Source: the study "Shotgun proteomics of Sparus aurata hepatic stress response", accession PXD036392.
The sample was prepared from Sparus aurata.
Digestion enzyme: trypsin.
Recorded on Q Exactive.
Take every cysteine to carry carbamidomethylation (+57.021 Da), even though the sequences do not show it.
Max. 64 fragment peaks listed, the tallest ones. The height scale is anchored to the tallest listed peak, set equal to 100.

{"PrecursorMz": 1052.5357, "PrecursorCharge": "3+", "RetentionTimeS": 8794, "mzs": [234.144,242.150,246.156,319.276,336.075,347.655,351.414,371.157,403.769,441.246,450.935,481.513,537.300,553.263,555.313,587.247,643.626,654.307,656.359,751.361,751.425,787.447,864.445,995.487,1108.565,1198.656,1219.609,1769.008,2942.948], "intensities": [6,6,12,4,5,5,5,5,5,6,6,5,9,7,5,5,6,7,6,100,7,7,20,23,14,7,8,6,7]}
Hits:
#1 LASTTVTLTNENSFQQLAQIMIPTGDFSK [highly likely]
Modifications: none
Molecular formula: C138H223N35O47S
Calculated monoisotopic mass: 3154.5856 Da
Precursor mass error: -0.1 ppm
Intensity explained: 70%
Bond coverage: 8 of 28
Measured neutral mass: 3154.585 Da
Ion assignments: {"y2": 234.144, "QL internal": 242.150, "PTGD internal": 371.157, "QQLA internal": 441.246, "y5": 553.263, "b6-H2O": 555.313, "y6": 654.307, "b7-H2O": 656.359, "y7": 751.361, "b8": 787.447, "y8": 864.445, "y9": 995.487, "y10": 1108.565, "y11-NH3": 1219.609}